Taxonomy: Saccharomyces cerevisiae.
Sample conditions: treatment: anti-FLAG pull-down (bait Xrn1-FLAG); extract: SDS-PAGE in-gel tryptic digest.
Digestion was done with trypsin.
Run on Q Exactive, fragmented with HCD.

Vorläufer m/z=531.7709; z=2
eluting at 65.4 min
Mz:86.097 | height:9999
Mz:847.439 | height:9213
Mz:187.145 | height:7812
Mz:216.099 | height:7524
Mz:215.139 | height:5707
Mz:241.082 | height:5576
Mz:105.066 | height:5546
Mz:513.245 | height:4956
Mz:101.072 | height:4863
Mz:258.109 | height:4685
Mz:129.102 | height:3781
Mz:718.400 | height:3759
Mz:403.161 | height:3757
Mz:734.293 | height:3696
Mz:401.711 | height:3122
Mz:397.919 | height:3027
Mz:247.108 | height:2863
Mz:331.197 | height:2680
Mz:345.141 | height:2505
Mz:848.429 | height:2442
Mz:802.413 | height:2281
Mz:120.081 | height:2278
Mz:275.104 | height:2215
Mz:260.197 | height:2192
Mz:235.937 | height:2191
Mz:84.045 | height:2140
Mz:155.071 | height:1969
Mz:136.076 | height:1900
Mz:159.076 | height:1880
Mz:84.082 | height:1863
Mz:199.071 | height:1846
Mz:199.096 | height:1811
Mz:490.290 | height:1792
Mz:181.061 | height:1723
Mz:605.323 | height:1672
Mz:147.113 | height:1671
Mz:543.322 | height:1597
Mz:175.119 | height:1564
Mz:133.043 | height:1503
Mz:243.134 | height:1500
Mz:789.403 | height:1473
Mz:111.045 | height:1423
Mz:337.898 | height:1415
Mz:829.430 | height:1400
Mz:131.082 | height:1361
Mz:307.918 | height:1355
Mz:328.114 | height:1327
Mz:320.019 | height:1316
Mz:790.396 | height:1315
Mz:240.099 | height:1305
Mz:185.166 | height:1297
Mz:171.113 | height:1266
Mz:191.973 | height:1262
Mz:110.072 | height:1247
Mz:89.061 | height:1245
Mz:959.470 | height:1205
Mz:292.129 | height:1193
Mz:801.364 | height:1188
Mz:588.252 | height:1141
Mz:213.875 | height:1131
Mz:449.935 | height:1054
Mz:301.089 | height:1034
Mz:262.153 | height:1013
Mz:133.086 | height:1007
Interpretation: SQELDTELK (confident, 99%)
Modifications: none
Matched intensity: 35%
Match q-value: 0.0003
Protein's organism: Saccharomyces cerevisiae
Residues whose order the peaks leave open: S1-Q2, T6-E7
Fragment ions: 84.045 [E-H2O immonium] | 84.082 [K-NH3 immonium] | 86.097 [L/I immonium] | 101.072 [Q immonium] | 129.102 [y1-H2O] | 147.113 [y1] | 199.071 [b2-NH3] | 216.099 [b2] | 260.197 [y2] | 328.114 [b3-NH3] | 345.141 [b3] | 490.290 [y4] | 605.323 [y5] | 718.400 [y6] | 829.430 [y7-H2O] | 847.439 [y7]